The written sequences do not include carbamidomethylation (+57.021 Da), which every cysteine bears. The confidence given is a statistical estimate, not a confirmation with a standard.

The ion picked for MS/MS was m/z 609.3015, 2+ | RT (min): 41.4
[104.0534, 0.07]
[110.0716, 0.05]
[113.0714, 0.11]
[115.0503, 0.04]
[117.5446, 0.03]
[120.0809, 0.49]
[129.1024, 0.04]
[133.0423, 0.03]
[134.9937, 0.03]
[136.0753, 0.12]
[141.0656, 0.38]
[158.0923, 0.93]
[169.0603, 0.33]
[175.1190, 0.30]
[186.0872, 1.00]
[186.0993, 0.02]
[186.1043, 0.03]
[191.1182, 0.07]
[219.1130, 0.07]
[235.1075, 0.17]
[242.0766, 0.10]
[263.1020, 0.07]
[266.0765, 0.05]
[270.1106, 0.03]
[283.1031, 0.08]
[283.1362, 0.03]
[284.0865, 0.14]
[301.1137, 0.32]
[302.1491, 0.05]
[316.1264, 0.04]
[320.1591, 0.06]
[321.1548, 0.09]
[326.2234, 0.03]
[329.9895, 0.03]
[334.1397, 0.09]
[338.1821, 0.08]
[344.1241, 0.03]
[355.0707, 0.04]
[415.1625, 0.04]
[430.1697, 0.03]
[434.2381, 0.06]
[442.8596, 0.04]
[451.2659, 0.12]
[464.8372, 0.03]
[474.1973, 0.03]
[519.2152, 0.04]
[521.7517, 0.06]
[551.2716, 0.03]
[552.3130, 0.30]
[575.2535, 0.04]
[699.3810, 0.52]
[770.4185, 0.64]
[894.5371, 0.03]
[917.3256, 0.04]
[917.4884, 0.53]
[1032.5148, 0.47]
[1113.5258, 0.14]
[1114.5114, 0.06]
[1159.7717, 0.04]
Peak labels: y1 175.1190 | y2 338.1821 | y3 451.2659 | y4 552.3130 | y5 699.3810 | y6 770.4185 | y7 917.4884 | y8 1032.5148 | b2 186.0872 | b3 301.1137 | b5 519.2152 | y2-NH3 321.1548 | y3-NH3 434.2381 | b2-NH3 169.0603 | b3-H2O 283.1031 | b3-NH3 284.0865 | b4-H2O 430.1697 | a2 158.0923 | internal FA-CO 191.1182 | internal FA 219.1130 | internal DF-CO 235.1075 | internal DF 263.1020 | internal AFT-H2O 302.1491 | internal AFT 320.1591 | internal ADF 334.1397 | F immonium 120.0809 | Y immonium 136.0753
Best hit: NADFAFTLYR
Confidence: high, 99%
Chemical formula: C57H80N14O16
Calculated mass: 1216.5877 Da
Error: +0.6 ppm
Share of listed intensity explained: 80%
Bonds covered: 8 of 9
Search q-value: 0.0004
Protein's organism: Salmo salar
Observed mass: 1216.588 Da
Cleavage: one end was not made by the enzyme
Stretches of unproven order: N1-A2

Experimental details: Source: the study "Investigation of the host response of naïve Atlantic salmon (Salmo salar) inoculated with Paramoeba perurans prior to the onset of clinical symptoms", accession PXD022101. The sample derives from Salmo salar. Experimental condition: material: blood serum. The proteins had been digested by trypsin. Instrument: Q Exactive; fragmentation: HCD.